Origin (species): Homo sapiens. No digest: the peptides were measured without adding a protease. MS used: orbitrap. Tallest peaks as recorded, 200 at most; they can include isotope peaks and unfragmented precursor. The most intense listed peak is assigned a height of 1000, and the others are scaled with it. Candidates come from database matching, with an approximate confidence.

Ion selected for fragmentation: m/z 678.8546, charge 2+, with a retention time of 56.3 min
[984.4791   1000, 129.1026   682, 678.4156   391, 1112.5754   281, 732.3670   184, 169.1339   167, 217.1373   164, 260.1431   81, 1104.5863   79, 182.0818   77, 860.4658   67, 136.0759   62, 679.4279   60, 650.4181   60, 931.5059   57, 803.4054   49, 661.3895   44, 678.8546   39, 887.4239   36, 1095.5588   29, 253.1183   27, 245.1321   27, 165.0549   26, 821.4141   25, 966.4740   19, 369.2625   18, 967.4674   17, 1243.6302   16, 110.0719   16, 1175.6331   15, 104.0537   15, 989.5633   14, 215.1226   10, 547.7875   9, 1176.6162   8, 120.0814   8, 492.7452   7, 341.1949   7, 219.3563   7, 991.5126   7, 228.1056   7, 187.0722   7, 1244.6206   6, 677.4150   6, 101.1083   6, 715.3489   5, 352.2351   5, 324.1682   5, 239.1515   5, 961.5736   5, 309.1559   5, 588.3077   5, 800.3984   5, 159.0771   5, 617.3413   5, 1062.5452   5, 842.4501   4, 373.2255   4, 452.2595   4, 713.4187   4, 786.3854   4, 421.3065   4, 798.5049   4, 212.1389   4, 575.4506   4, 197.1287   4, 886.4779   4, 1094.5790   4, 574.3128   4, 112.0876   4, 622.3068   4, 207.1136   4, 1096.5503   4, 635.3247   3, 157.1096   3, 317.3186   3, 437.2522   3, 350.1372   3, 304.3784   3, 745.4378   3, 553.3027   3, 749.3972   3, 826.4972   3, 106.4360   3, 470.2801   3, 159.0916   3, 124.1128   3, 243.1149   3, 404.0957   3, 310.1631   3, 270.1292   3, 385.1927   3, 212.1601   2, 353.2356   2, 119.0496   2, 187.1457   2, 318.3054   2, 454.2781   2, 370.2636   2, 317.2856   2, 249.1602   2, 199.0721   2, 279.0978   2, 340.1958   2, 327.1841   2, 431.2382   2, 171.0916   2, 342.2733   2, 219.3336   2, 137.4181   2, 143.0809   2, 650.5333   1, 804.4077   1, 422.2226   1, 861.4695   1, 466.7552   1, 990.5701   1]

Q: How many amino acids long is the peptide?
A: 11 residues in total.

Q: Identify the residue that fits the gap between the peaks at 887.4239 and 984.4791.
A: The observed gap, 97.0552, agrees with the residue mass of proline (P), 97.0528.

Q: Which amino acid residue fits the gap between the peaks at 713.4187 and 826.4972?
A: Delta = 113.0785; match: leucine or isoleucine (L/I) (residue mass 113.0841).

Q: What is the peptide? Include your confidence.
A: LMKPSRLYDAY (confidence 99%)

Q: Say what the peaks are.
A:
101.1083,Imm-K
104.0537,Imm-M
112.0876,Imm-R-NH3
136.0759,Imm-Y
159.0771,int(DA-CO)
182.0818,y1
187.0722,int(DA)
217.1373,a2
245.1321,b2
253.1183,y2
260.1431,int(MK)
279.0978,int(YD)
341.1949,int(PSR)
350.1372,y3-H2O
373.2255,b3
454.2781,int(PSRL)
470.2801,b4
492.7452,y8^2+
547.7875,y9-H2O^2+
617.3413,int(PSRLY)
622.3068,y10^2+
678.8546,parent^2+
713.4187,b6
732.3670,int(PSRLYD)
798.5049,a7
800.3984,y6
826.4972,b7
887.4239,y7
966.4740,y8-H2O
984.4791,y8
989.5633,b8
990.5701,b8 isotope
1095.5588,y9-NH3
1104.5863,b9
1112.5754,y9
1175.6331,b10
1243.6302,y10

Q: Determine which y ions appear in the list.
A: y1, y2, y6, y7, y8, y9 and y10.

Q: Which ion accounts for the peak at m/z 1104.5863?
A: m/z 1104.5863 corresponds to b9, i.e. the first 9 residues (LMKPSRLYD), charge 1+.

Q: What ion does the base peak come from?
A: m/z 984.4791 = y8; the last 8 residues (PSRLYDAY), charge 1+.

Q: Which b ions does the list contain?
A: b2, b3, b4, b6, b7, b8, b9 and b10.